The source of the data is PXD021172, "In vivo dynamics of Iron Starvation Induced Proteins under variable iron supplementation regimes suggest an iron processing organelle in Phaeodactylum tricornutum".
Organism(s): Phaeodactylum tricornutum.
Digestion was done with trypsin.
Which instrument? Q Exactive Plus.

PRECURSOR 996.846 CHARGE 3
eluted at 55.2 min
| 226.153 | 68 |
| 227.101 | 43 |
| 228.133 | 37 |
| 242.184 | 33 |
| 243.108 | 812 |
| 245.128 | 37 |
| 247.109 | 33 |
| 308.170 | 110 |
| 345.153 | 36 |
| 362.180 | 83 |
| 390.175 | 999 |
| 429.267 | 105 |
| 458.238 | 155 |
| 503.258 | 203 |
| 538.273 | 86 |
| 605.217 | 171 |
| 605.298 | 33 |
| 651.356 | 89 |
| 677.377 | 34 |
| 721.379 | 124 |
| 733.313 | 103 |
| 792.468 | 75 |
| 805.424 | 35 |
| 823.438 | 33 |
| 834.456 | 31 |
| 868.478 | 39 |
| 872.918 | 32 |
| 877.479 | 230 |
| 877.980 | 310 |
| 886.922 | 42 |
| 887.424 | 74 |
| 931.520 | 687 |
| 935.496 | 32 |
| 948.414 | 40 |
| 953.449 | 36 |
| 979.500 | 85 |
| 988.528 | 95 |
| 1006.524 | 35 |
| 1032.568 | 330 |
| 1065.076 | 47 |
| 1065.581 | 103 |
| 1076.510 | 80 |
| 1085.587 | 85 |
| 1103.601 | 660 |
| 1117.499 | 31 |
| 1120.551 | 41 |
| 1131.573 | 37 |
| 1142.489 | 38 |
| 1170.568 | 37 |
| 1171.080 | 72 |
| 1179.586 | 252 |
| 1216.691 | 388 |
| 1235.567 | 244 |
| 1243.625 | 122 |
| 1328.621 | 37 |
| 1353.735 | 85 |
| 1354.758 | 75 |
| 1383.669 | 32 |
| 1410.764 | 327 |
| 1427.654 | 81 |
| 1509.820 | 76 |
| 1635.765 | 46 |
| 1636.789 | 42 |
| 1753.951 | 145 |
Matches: {"(cam)-ANFIKPYNDDPFVGHLATPITSSAVTR": 0.75}
Measured neutral mass: 2987.516 Da
Peak assignments:
m/z 721.379: y7
m/z 834.456: y8
m/z 931.520: y9
m/z 1032.568: y10
m/z 1103.601: y11
m/z 1216.691: y12
m/z 1353.735: y13
m/z 677.377: y13 2+
m/z 1410.764: y14
m/z 1509.820: y15
m/z 1753.951: y17
m/z 877.479: y17 2+
m/z 1179.586: y22 2+
m/z 1243.625: y23 2+
m/z 243.108: b2
m/z 390.175: b3
m/z 503.258: b4
m/z 1120.551: b9
m/z 1235.567: b10
m/z 1635.765: b14
m/z 886.922: b15 2+
m/z 1085.587: y11-H2O
m/z 868.478: y17-H2O 2+
m/z 1170.568: y22-H2O 2+
m/z 1171.080: y22-NH3 2+
m/z 362.180: a3
m/z 226.153: int. KP
m/z 242.184: int. IK
m/z 245.128: int. PF
m/z 308.170: int. GHL
m/z 538.273: int. PFVGH
m/z 605.217: int. PYNDD
m/z 651.356: int. PFVGHL
m/z 877.980: y17 2+ isotope
m/z 887.424: b15 2+ isotope